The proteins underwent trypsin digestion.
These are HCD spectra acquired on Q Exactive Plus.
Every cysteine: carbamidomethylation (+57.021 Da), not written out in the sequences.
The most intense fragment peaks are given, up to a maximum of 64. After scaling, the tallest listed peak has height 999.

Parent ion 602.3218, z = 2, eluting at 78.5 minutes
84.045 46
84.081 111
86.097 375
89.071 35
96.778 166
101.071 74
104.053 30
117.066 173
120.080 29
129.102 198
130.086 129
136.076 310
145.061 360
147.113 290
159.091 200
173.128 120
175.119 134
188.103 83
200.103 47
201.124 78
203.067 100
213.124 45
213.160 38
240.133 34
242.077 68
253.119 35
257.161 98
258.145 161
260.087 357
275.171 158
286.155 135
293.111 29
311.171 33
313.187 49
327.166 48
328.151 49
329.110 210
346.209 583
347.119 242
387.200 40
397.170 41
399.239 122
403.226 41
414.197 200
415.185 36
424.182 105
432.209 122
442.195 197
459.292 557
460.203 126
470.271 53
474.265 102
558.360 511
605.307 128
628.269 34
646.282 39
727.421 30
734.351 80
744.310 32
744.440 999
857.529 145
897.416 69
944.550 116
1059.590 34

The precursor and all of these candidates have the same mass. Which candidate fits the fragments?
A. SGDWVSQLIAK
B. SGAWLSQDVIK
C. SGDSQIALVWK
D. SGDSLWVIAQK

Final answer: D, SGDSLWVIAQK. How many b and y ions does each candidate match? 5 for A, 3 for B, 7 for C and 14 for D.

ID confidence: confident, 99%
Peak identities: 744.44: y6 | 346.21: y3 | 459.29: y4 | 558.36: y5 | 86.10: imm L/I | 145.06: b2 | 260.09: b3 | 147.11: y1 | 347.12: b4 | 329.11: b4-H2O | 159.09: imm W | 129.10: y1-H2O | 442.20: b5-H2O | 117.07: a2 | 258.15: y2-NH3 | 275.17: y2 | 857.53: y7 | 286.16: WV internal | 130.09: y1-NH3 | 460.20: b5 | 432.21: a5 | 399.24: LWV internal | 173.13: SL-CO internal | 944.55: y8 | 84.08: imm K-NH3 | 203.07: DS internal | 257.16: y2-H2O | 201.12: SL internal | 101.07: imm Q | 242.08: b3-H2O | 313.19: IAQ internal | 200.10: AQ internal | 84.05: imm Q-NH3 | 387.20: SLW internal | 646.28: b6 | 213.16: VI internal | 628.27: b6-H2O | 1059.59: y9